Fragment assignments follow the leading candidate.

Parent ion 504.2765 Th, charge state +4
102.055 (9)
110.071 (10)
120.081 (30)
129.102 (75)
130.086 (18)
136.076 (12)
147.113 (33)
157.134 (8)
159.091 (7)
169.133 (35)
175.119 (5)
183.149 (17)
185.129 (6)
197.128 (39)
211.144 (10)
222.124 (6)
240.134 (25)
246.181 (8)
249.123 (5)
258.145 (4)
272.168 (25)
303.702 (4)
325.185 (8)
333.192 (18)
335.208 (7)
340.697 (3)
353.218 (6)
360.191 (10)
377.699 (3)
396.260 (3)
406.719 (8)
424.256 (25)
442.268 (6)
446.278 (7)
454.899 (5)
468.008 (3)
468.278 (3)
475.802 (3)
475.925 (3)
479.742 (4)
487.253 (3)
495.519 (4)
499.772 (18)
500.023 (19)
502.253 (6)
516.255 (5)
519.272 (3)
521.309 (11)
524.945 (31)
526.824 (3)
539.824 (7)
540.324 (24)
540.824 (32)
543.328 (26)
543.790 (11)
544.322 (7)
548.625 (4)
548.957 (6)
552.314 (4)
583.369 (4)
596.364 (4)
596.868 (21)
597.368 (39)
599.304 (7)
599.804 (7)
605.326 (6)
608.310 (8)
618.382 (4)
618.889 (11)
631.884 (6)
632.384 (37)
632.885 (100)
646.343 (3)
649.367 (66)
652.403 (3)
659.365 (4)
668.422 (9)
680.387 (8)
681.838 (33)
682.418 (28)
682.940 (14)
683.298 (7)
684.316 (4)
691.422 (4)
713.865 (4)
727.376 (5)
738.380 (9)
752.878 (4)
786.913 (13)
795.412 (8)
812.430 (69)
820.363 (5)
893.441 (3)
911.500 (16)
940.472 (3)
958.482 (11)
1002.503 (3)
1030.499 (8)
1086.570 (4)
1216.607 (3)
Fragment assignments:
147.113  y1
333.192  y2
446.278  y3
543.328  y4
272.168  y4^2
680.387  y5
340.697  y5^2
795.412  y6
958.482  y7
479.742  y7^2
1086.570  y8
543.790  y8^2
608.310  y9^2
454.899  y10^3
738.380  y11^2
786.913  y12^2
524.945  y12^3
548.625  y13^3
258.145  b2
442.268  b4
652.403  b6
129.102  y1-H2O
130.086  y1-NH3
940.472  y7-H2O
599.304  y9-H2O^2
240.134  b2-H2O
353.218  b3-H2O
424.256  b4-H2O
521.309  b5-H2O
727.376  b12-H2O^2
102.055  a1
499.772  precursor-H2O^4
500.023  precursor-NH3^4
487.253  internal PIFE
110.071  imm(H)
120.081  imm(F)
136.076  imm(Y)
159.091  imm(W)
548.957  y13^3 iso1
599.804  y9-H2O^2 iso1
Proposed peptide: EKLAPIFEKYDHPLWK (confidence 0.99)
Chemical formula: C98H144N22O24; Calculated monoisotopic mass: 2013.0724 Da; Precursor error: +2.2 ppm; Share of listed intensity explained: 40%; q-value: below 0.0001; From protein: Glycosyl hydrolase family 109 protein 1 (Amuc_0017, B2UL75); Protein's organism: Akkermansia muciniphila; Precursor neutral mass: 2013.077 Da; Order taken from the database: E1-K2

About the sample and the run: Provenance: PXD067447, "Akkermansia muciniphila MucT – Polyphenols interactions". Derived from Akkermansia muciniphila ATCC BAA-835. Recorded for this sample: strain: MucT (ATCC BAA-835); material: cells; medium: basal medium; treatment: vehicle control; time: 12 h. Enzyme: trypsin. Data were collected with HCD fragmentation on Orbitrap Exploris 480.